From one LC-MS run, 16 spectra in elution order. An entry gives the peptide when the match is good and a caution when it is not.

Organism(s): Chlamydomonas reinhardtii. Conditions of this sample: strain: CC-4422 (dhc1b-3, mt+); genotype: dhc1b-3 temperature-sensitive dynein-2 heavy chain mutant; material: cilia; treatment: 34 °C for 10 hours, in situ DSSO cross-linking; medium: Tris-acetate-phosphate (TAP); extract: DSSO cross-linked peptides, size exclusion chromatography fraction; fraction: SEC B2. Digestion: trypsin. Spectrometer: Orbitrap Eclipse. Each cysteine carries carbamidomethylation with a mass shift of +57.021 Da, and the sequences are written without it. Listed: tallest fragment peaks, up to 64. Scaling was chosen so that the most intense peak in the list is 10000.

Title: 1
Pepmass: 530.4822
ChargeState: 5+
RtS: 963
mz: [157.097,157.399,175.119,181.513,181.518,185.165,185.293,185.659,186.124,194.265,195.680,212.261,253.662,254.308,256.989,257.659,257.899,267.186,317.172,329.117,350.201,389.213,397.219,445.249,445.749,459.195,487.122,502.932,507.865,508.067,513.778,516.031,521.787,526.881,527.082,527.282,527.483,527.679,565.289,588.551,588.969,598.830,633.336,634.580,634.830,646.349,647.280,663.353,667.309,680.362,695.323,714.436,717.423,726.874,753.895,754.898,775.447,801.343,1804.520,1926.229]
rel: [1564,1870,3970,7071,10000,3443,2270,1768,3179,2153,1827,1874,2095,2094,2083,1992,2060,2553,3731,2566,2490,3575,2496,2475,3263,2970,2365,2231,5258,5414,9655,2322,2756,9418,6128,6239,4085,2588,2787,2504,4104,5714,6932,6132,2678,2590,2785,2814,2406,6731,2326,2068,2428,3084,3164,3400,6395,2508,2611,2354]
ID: IGKLSKEEAGEFYAVHAGKPFVDR
Estimated confidence: 0.90
Elemental formula: C121H186N32O35
Observed mass: 2647.375 Da
Residues the ladder does not order: G2-E11, A14-V15, A17-K19, P20-F21, V22-D23
Peak assignments: 175.119 [y1]; 317.172 [y5^2]; 389.213 [y3]; 445.249 [y8^2]; 502.932 [y13^3]; 507.865 [y23^5]; 508.067 [y23^5+i]; 513.778 [y9^2]; 526.881 [prec-18^5]; 527.082 [prec-17^5]; 527.282 [prec-17^5+i]; 527.483 [prec-17^5+2i]; 527.679 [prec-17^5+3i]; 598.830 [y11^2]; 633.336 [y5]; 680.362 [y12^2]; 726.874 [b13^2]; 753.895 [y13^2]

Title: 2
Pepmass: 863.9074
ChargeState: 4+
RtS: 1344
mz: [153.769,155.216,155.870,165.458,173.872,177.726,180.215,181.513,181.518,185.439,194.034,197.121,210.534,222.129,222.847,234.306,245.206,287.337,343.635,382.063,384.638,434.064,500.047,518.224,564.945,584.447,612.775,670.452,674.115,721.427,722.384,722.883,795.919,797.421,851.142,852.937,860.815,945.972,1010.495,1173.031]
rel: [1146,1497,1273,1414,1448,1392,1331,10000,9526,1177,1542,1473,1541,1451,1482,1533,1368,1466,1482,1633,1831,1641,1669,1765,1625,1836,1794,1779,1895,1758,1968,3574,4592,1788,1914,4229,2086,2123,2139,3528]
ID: AKINGPDMSQFEDEDANFSAPVEHSVPAPQPK
Estimated confidence: 0.60
Observed mass: 3451.600 Da
Peak assignments: 722.384 [y14^2]; 795.919 [y15^2]; 852.937 [y16^2]; 945.972 [y18^2]; 1010.495 [y19^2]

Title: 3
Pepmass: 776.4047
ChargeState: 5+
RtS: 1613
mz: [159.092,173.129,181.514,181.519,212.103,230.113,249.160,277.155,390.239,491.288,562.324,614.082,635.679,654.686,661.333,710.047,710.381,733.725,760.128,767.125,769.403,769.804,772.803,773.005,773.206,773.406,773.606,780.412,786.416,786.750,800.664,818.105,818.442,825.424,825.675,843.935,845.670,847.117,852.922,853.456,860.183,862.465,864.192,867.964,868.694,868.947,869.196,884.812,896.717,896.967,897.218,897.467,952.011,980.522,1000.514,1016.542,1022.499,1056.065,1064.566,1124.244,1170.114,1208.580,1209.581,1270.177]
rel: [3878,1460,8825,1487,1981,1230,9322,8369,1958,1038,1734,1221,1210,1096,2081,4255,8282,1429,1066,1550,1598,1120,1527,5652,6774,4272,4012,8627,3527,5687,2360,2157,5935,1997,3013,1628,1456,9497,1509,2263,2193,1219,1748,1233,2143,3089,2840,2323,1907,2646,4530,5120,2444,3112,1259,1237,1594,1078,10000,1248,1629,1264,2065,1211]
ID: IYITATQACWLSLGTAPAGPAGTGKTETTKDLSAQLGK
Estimated confidence: 0.90
Elemental formula: C170H277N45O56S
Observed mass: 3876.987 Da
Residues the ladder does not order: I1-Y2, T6-A8, L11-L13, G14-T15, P17-A18, P20-A21, G22-K38
Peak assignments: 159.092 [W immonium]; 212.103 [internal TQ-18]; 230.113 [internal TQ]; 249.160 [a2]; 277.155 [b2]; 390.239 [b3]; 491.288 [b4]; 562.324 [b5]; 710.047 [y22^3]; 710.381 [y22^3+i]; 733.725 [y23^3]; 772.803 [prec-18^5]; 773.005 [prec-17^5]; 773.206 [prec-17^5+i]; 773.406 [prec-17^5+2i]; 773.606 [prec-17^5+3i]; 780.412 [y15-17^2]; 786.416 [y25^3]; 786.750 [y25^3+i]; 862.465 [b8]; 867.964 [y17^2]; 952.011 [y19^2]; 980.522 [y20^2]; 1022.499 [b9]; 1064.566 [y22^2]; 1170.114 [y25-18^2]; 1208.580 [b10]; 1270.177 [y27-18^2]

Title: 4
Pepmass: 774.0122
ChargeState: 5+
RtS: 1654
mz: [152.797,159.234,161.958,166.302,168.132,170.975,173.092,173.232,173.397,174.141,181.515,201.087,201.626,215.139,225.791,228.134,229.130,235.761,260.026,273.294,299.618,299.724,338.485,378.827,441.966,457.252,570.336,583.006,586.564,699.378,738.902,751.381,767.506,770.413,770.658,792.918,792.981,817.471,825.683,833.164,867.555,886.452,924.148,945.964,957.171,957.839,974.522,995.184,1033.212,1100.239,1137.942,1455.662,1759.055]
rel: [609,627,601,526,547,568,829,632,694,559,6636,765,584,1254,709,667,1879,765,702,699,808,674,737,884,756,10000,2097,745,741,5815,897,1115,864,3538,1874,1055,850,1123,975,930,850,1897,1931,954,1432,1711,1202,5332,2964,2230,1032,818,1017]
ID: TLLPM[Oxidation]ETGKGTYSLAVKPAGQHAM[Oxidation]AALVNLAELPANR
Estimated confidence: 0.90
Elemental formula: C169H281N47O52S2
Observed mass: 3865.025 Da
Residues the ladder does not order: T1-L2, L3-A26, P34-R37
Peak assignments: 173.092 [internal AE-28]; 201.087 [internal AE]; 215.139 [b2]; 228.134 [internal NL]; 229.130 [y4^2]; 457.252 [y4]; 570.336 [y5]; 699.378 [y6]; 770.413 [y7]; 886.452 [b26^3]; 924.148 [b27^3]; 957.171 [b28^3]; 995.184 [b29^3]

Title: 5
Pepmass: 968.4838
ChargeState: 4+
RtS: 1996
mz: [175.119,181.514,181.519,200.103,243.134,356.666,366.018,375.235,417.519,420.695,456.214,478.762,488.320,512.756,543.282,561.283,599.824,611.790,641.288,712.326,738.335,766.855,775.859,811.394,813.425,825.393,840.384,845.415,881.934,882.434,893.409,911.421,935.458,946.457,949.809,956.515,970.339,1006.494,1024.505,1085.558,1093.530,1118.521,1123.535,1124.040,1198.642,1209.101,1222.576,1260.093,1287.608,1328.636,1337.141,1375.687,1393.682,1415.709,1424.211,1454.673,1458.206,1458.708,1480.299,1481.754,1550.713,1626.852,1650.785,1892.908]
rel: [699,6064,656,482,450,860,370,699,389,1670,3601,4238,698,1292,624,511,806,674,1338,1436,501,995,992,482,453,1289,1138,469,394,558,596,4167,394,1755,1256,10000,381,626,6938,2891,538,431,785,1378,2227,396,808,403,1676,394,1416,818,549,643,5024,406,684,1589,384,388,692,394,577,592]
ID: HTDSSLAQALPPPDTTHVTFEPSSGVLEPNQELTVR
Estimated confidence: 0.90
Elemental formula: C168H264N46O59
Observed mass: 3869.906 Da
Residues the ladder does not order: H1-L6, P12-E21, P22-G25, P29-E32, T34-V35
Peak assignments: 175.119 [y1]; 200.103 [internal AQ]; 243.134 [internal LE]; 356.666 [b7^2]; 375.235 [y3]; 420.695 [b8^2]; 456.214 [b9^2]; 478.762 [y8^2]; 488.320 [y4]; 512.756 [b10^2]; 543.282 [y9^2]; 561.283 [b11^2]; 599.824 [y10^2]; 641.288 [b6]; 712.326 [b7]; 813.425 [y15^2]; 840.384 [b8]; 893.409 [b9-18]; 911.421 [b9]; 949.809 [y26^3]; 956.515 [y8]; 1006.494 [b10-18]; 1024.505 [b10]; 1085.558 [y9]; 1123.535 [b21^2]; 1124.040 [b21^2+i]; 1198.642 [y10]; 1287.608 [b25^2]; 1328.636 [b26-17^2]; 1337.141 [b26^2]; 1375.687 [y25^2]; 1393.682 [b27^2]; 1415.709 [y26-17^2]; 1424.211 [y26^2]; 1458.206 [b28^2]; 1458.708 [b28^2+i]

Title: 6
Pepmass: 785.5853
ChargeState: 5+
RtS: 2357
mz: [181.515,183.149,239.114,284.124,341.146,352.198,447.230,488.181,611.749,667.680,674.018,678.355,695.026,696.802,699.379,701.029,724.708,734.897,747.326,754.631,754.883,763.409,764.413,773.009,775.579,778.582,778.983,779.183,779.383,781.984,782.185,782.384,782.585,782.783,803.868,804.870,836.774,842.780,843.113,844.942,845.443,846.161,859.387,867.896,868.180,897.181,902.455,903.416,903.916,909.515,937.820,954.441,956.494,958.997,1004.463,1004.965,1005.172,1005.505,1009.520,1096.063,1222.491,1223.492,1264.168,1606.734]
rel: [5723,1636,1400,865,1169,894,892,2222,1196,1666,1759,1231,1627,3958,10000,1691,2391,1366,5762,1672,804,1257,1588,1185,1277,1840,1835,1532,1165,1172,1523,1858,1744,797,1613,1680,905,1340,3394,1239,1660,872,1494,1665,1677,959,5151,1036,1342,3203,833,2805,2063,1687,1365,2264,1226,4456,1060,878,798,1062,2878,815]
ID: THLGNILHPGDTVLGYDLTTAQLTGIDYDNHMSAGGR
Estimated confidence: 0.90
Elemental formula: C169H263N49O57S
Observed mass: 3922.890 Da
Residues the ladder does not order: T1-H2, G4-V13, G25-I26, D27-M32, S33-R37
Peak assignments: 239.114 [b2]; 352.198 [b3]; 447.230 [y5]; 611.749 [y11^2]; 678.355 [b13^2]; 696.802 [y13^2]; 734.897 [b14^2]; 747.326 [y14^2]; 763.409 [b15^2]; 781.984 [prec-18^5]; 782.185 [prec-17^5]; 782.384 [prec-17^5+i]; 782.585 [prec-17^5+2i]; 782.783 [prec-17^5+3i]; 803.868 [y15^2]; 844.942 [b16^2]; 845.443 [b16^2+i]; 859.387 [y16-17^2]; 867.896 [y16^2]; 902.455 [b17^2]; 903.416 [y17^2]; 903.916 [y17^2+i]; 958.997 [b18^2]; 1004.463 [y19^2]; 1004.965 [y19^2+i]; 1009.520 [b19^2]; 1222.491 [y11]; 1223.492 [y11+i]; 1606.734 [y15]

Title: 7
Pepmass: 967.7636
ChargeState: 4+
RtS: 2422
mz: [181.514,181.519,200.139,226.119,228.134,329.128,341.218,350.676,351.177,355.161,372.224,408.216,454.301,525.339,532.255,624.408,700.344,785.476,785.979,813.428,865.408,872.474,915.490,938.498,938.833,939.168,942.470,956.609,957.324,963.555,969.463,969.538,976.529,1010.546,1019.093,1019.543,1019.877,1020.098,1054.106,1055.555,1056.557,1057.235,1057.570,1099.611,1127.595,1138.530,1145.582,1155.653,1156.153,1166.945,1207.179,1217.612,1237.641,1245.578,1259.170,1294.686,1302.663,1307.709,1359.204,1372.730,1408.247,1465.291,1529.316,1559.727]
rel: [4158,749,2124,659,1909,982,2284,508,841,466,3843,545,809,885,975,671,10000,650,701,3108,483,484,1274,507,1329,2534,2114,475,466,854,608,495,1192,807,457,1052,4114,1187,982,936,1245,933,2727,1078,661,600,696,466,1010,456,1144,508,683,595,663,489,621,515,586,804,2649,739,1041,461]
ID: NILIAVGGKPHKLDIPGAELCITSDEALELPACPQK
Estimated confidence: 0.90
Elemental formula: C170H283N45O53S2
Observed mass: 3867.025 Da
Residues the ladder does not order: N1-I2, G7-I15, P16-L20, C21-I22, T23-A27, P31-A32, P34-K36
Peak assignments: 200.139 [a2]; 226.119 [internal PQ]; 228.134 [b2]; 329.128 [internal PAC]; 341.218 [b3]; 350.676 [y6^2]; 355.161 [internal PGAE]; 372.224 [y3]; 454.301 [b4]; 525.339 [b5]; 532.255 [y4]; 624.408 [b6]; 700.344 [y6]; 785.476 [b15^2]; 785.979 [b15^2+i]; 813.428 [y7]; 938.498 [b27^3]; 938.833 [b27^3+i]; 939.168 [b27^3+2i]; 942.470 [y8]; 1019.093 [b20^2]; 1055.555 [y9]; 1155.653 [b22^2]; 1156.153 [b22^2+i]

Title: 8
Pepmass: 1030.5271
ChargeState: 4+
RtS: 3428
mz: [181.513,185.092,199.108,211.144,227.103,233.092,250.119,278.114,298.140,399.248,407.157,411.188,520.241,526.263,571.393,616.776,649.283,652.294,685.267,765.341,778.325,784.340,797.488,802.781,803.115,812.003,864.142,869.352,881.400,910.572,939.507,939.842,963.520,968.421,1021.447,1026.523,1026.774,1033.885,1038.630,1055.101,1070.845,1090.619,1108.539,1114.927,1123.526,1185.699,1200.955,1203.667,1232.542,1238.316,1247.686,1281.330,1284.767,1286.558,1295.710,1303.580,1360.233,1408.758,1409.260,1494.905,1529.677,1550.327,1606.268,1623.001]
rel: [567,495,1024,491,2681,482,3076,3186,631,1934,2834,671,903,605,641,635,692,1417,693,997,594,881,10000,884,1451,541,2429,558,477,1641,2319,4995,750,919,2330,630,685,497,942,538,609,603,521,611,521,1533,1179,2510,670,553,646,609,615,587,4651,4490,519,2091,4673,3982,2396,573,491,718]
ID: NYELEEKDPNAPEPSPEAEEEVKPLVFQIPELAVLR
Estimated confidence: 0.99
Elemental formula: C185H288N44O62
Observed mass: 4118.079 Da
Residues the ladder does not order: N1-Y2, K7-D8, P9-N10, P14-S15, P16-E17, E19-V22, P24-L25, P30-E31, L32-R36
Peak assignments: 185.092 [internal PS]; 199.108 [internal PE-28]; 211.144 [internal PL]; 227.103 [internal PE]; 250.119 [a2]; 278.114 [b2]; 298.140 [internal APE]; 399.248 [y7^2]; 407.157 [b3]; 411.188 [internal PEPS]; 520.241 [b4]; 571.393 [y5]; 616.776 [b10^2]; 649.283 [b5]; 652.294 [b11^2]; 685.267 [internal PEAEEE]; 765.341 [b13^2]; 778.325 [b6]; 797.488 [y7]; 802.781 [y21^3]; 803.115 [y21^3+i]; 812.003 [y14^2]; 864.142 [y23^3]; 910.572 [y8]; 939.507 [y25^3]; 939.842 [y25^3+i]; 1021.447 [b8]; 1038.630 [y9]; 1055.101 [y18^2]; 1090.619 [y19^2]; 1185.699 [y10]; 1203.667 [y21^2]; 1232.542 [b10]; 1238.316 [y33^3]; 1281.330 [y34^3]; 1284.767 [y11]; 1286.558 [b11-17]; 1295.710 [y23^2]; 1303.580 [b11]; 1360.233 [y24^2]; 1408.758 [y25^2]; 1409.260 [y25^2+i]; 1494.905 [y13]; 1529.677 [b13]; 1623.001 [y14]

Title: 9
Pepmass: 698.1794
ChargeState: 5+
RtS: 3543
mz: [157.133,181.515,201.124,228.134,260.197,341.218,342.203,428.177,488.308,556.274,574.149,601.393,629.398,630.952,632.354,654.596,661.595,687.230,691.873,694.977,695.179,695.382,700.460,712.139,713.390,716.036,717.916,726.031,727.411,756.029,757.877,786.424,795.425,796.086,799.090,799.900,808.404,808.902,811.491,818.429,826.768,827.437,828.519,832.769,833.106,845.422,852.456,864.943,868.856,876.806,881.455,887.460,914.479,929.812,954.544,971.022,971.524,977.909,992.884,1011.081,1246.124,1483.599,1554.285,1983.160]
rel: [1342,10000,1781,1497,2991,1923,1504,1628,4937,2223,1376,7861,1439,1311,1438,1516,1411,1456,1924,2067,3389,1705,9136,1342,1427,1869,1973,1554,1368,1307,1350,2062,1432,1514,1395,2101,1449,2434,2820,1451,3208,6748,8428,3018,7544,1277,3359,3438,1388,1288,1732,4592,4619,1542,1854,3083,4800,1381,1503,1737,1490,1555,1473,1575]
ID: DIKAETDQLTHVYTLVIKPDNTYQVLIDLK
Estimated confidence: 0.90
Elemental formula: C158H256N38O50
Observed mass: 3485.861 Da
Residues the ladder does not order: D1-Y13, K18-N21, I27-D28, L29-K30
Peak assignments: 201.124 [a2]; 260.197 [y2]; 341.218 [internal QVL]; 342.203 [internal LID]; 428.177 [internal PDNT]; 488.308 [y4]; 601.393 [y5]; 700.460 [y6]; 757.877 [b13^2]; 799.090 [b21^3]; 808.404 [b14^2]; 808.902 [b14^2+i]; 811.491 [y7-17]; 828.519 [y7]; 832.769 [b22^3]; 833.106 [b22^3+i]; 864.943 [b15^2]; 914.479 [b16^2]; 929.812 [b24^3]; 971.022 [b17^2]; 971.524 [b17^2+i]

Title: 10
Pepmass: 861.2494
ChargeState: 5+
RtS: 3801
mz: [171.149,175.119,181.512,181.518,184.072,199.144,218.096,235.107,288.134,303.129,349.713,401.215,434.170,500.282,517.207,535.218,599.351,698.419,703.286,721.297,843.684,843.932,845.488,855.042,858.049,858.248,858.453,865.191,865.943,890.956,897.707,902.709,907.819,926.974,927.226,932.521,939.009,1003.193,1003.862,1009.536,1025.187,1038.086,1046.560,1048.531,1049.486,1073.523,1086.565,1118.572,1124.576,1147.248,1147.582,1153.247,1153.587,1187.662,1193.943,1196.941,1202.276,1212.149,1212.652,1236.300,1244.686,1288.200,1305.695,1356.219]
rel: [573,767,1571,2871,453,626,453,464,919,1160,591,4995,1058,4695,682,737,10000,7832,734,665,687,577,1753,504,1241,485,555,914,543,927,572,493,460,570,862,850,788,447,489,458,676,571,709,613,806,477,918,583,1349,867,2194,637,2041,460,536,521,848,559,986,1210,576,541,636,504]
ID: STNMTWYSGQEVVNLKGEKIQVHTLLDALNSFVVVPER
Estimated confidence: 0.90
Elemental formula: C192H305N51O59S
Observed mass: 4301.211 Da
Residues the ladder does not order: S1-N3, Y7-A28, P36-E37
Peak assignments: 171.149 [internal VV-28]; 175.119 [y1]; 199.144 [internal VV]; 235.107 [internal SF]; 288.134 [internal TW]; 303.129 [b3]; 349.713 [y6^2]; 401.215 [y3]; 434.170 [b4]; 500.282 [y4]; 517.207 [b5-18]; 535.218 [b5]; 599.351 [y5]; 698.419 [y6]; 703.286 [b6-18]; 721.297 [b6]; 845.488 [y7]; 932.521 [y8]; 1046.560 [y9]; 1048.531 [b28^3]; 1153.247 [b31^3]; 1153.587 [b31^3+i]; 1202.276 [b32^3]

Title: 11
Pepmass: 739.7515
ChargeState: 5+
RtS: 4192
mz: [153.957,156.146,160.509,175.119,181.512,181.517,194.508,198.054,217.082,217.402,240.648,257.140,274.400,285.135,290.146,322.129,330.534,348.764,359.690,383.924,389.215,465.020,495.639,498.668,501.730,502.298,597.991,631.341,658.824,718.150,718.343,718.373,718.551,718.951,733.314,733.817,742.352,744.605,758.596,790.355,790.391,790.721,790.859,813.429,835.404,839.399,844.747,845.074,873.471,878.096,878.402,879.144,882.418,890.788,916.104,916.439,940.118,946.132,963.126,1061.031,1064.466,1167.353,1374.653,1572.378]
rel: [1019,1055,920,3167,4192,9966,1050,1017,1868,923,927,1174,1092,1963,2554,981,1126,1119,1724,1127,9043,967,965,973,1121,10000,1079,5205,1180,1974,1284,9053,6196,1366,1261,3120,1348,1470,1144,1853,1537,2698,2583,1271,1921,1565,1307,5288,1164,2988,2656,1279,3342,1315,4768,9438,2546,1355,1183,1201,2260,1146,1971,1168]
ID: HFVMDDKFCLGDLLALELHNYVDACSEIVDR
Estimated confidence: 0.90
Elemental formula: C162H248N42O51S3
Observed mass: 3693.721 Da
Residues the ladder does not order: H1-F2, V3-D12, L13-N20
Peak assignments: 175.119 [y1]; 257.140 [a2]; 285.135 [b2]; 290.146 [y2]; 359.690 [y6^2]; 389.215 [y3]; 501.730 [b8-18^2]; 502.298 [y4]; 631.341 [y5]; 718.373 [y6]; 733.314 [b12^2]; 790.391 [b20^3]; 790.721 [b20^3+i]; 844.747 [b21^3]; 878.402 [y7]; 916.104 [b23^3]; 916.439 [b23^3+i]; 1064.466 [y9]

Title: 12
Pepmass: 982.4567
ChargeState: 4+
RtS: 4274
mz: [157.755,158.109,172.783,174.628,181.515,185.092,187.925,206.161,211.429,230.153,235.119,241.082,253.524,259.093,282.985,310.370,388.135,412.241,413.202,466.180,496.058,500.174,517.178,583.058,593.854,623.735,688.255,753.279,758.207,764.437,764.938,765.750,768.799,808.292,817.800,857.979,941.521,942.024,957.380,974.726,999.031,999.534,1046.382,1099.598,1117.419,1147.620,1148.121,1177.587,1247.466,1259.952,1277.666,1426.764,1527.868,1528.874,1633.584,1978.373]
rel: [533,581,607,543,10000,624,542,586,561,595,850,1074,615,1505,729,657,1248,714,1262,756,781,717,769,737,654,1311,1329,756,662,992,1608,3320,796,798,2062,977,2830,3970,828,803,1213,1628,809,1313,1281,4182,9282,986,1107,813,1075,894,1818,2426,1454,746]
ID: SHGDAEGNYDAEEEEPSLDPAWPHLQIVYEFLLR
Estimated confidence: 0.90
Elemental formula: C176H252N44O59
Observed mass: 3925.798 Da
Residues the ladder does not order: S1-Y9, P16-L18, P20-W22, P23-R34
Peak assignments: 388.135 [internal EEE]; 413.202 [internal PSLD]; 466.180 [b9^2]; 517.178 [internal EEEE]; 623.735 [b12^2]; 688.255 [b13^2]; 764.437 [y12^2]; 764.938 [y12^2+i]; 808.292 [b15-18^2]; 941.521 [y15^2]; 942.024 [y15^2+i]; 999.031 [y16^2]; 999.534 [y16^2+i]; 1046.382 [b10]; 1117.419 [b11]; 1147.620 [y19^2]; 1148.121 [y19^2+i]; 1527.868 [y12]; 1528.874 [y12+i]; 1633.584 [b15]

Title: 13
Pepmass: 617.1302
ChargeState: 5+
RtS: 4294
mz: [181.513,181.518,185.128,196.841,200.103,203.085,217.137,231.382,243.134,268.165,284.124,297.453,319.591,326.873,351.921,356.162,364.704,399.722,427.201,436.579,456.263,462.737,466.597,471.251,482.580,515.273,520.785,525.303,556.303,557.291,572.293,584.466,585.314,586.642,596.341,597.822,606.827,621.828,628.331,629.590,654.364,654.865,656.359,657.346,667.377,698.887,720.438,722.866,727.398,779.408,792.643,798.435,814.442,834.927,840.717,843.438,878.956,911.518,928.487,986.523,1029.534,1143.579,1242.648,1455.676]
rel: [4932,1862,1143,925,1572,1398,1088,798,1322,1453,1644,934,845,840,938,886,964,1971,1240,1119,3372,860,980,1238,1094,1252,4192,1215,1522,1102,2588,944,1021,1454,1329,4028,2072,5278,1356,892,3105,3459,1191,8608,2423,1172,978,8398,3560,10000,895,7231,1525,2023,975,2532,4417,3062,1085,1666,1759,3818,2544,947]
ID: VAEKEVAALEATLAQLMAVNTNFAASYKK
Estimated confidence: 0.99
Elemental formula: C137H225N35O43S
Observed mass: 3080.615 Da
Residues the ladder does not order: V1-E5, S26-K29
Peak assignments: 185.128 [internal AL]; 200.103 [internal AQ]; 203.085 [internal MA]; 243.134 [internal LE]; 399.722 [b8^2]; 456.263 [b9^2]; 515.273 [y9^2]; 520.785 [b10^2]; 525.303 [y4]; 556.303 [b11^2]; 557.291 [b5]; 572.293 [y10^2]; 596.341 [y5]; 597.822 [b12-18^2]; 606.827 [b12^2]; 621.828 [y11^2]; 654.364 [b13-18^2]; 654.865 [b13-18^2+i]; 656.359 [b6]; 657.346 [y12^2]; 667.377 [y6]; 698.887 [b14^2]; 722.866 [y13^2]; 727.398 [b7]; 779.408 [y14^2]; 798.435 [b8]; 814.442 [y7]; 834.927 [y15-17^2]; 843.438 [y15^2]; 878.956 [y16^2]; 911.518 [b9]; 928.487 [y8]; 1029.534 [y9]; 1143.579 [y10]; 1242.648 [y11]

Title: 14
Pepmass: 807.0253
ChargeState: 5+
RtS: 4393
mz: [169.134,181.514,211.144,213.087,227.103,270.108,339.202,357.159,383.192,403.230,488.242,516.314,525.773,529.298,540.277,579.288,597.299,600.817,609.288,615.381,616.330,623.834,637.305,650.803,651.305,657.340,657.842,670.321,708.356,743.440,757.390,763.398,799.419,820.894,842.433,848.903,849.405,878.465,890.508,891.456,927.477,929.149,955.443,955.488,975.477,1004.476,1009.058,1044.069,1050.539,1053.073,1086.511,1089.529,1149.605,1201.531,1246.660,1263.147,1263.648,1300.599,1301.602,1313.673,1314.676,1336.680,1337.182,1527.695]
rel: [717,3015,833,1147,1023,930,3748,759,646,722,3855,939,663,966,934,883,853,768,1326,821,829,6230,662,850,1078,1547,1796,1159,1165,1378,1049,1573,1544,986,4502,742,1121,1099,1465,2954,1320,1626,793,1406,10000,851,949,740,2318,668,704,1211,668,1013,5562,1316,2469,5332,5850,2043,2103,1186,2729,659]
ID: KDINLILSHIDVDRDGLVSYEEFIPVCFQVLVER
Estimated confidence: 0.90
Elemental formula: C182H288N46O55S
Observed mass: 4030.090 Da
Residues the ladder does not order: K1-V18, S19-E21, V32-R34
Peak assignments: 227.103 [b2-17]; 339.202 [b3-18]; 357.159 [internal PVC]; 403.230 [y3]; 516.314 [y4]; 525.773 [y8^2]; 615.381 [y5]; 623.834 [y10^2]; 743.440 [y6]; 799.419 [b21^3]; 842.433 [b22^3]; 890.508 [y7]; 891.456 [b23^3]; 929.149 [b24^3]; 1009.058 [b18^2]; 1050.539 [y8]; 1149.605 [y9]; 1246.660 [y10]; 1263.147 [b22^2]; 1263.648 [b22^2+i]; 1336.680 [b23^2]; 1337.182 [b23^2+i]
Probably mixed in: FFDTNYHYLVPELGPDVLGPATAAGAPLQPDFSGPLDK, charge 5, m/z 806.80; its peaks: 529.298 [y5]; 616.330 [y6]; 763.398 [y7]; 975.477 [y9]; 1201.531 [b9]; 1300.599 [b10]; 1313.673 [y12]

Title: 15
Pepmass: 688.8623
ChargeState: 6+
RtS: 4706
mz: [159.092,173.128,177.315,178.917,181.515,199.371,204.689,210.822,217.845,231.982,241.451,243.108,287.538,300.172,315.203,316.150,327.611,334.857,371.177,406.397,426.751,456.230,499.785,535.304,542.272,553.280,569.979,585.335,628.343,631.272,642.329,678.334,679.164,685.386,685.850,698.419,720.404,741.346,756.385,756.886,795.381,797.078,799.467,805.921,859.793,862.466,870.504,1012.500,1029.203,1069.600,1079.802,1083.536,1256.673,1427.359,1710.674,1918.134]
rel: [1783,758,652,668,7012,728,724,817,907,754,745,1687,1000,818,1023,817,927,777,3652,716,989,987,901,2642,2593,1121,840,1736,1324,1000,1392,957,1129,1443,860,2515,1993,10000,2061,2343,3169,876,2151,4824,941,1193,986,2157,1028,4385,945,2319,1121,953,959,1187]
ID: SRLDLLTAQAWLAGNPPQMVNQIVDLSIATGIPCAHTR
Estimated confidence: 0.90
Elemental formula: C180H295N53O54S2
Observed mass: 4127.130 Da
Residues the ladder does not order: S1-L5, L12-A13, G14-Q22, I23-V24, D25-L26, S27-I28, G31-I32, P33-R38
Peak assignments: 159.092 [W immonium]; 243.108 [internal NQ]; 300.172 [internal WL]; 316.150 [internal DLS]; 371.177 [y6^2]; 426.751 [b8-18^2]; 456.230 [y8^2]; 499.785 [b9^2]; 535.304 [b10^2]; 542.272 [y10^2]; 553.280 [internal PPQMV]; 585.335 [b5]; 628.343 [b11^2]; 642.329 [y12^2]; 698.419 [b6]; 720.404 [b13^2]; 741.346 [y6]; 756.385 [y14^2]; 756.886 [y14^2+i]; 799.467 [b7]; 862.466 [y16^2]; 870.504 [b8]; 1012.500 [y9]; 1069.600 [b10]; 1083.536 [y10]

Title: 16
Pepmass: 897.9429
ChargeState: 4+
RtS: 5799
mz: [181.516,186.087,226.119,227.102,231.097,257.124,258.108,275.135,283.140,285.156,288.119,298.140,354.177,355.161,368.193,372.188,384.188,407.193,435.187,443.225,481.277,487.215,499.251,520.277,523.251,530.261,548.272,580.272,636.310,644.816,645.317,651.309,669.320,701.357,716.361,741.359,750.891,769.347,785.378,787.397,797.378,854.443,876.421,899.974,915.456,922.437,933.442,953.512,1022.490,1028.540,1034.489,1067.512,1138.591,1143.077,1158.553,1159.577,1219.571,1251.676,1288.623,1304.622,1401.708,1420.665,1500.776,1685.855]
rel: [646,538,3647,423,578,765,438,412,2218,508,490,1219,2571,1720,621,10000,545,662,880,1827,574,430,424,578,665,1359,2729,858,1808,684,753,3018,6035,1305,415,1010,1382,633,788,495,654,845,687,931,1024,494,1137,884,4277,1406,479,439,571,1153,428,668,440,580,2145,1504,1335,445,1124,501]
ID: TEGFLPAAQIMEIVGQIEAGQTPGQPQQPEAPQQ
Estimated confidence: 0.99
Elemental formula: C156H246N42O53S
Observed mass: 3587.742 Da
Residues the ladder does not order: T1-E2, G15-Q16, I17-T22, P23-Q25, P26-Q27, P29-E30
Peak assignments: 186.087 [internal GQ]; 226.119 [internal QP]; 227.102 [internal PE]; 231.097 [b2]; 257.124 [y2-18]; 258.108 [y2-17]; 275.135 [y2]; 283.140 [internal PGQ]; 285.156 [internal VGQ]; 288.119 [b3]; 298.140 [internal PEA]; 354.177 [y3-18]; 355.161 [y3-17]; 368.193 [internal PAAQ]; 372.188 [y3]; 384.188 [internal GQTP]; 407.193 [a4]; 435.187 [b4]; 443.225 [y4]; 481.277 [internal PAAQI]; 520.277 [a5]; 523.251 [internal PEAPQ]; 530.261 [b5-18]; 548.272 [b5]; 580.272 [internal PQQPE]; 636.310 [internal PGQPQQ]; 645.317 [b6]; 651.309 [y6-18]; 669.320 [y6]; 716.361 [b7]; 787.397 [b8]; 797.378 [y7]; 915.456 [b9]; 1022.490 [y9]; 1028.540 [b10]; 1159.577 [b11]; 1288.623 [b12]; 1304.622 [y12]; 1401.708 [b13]; 1500.776 [b14]; 1685.855 [b16]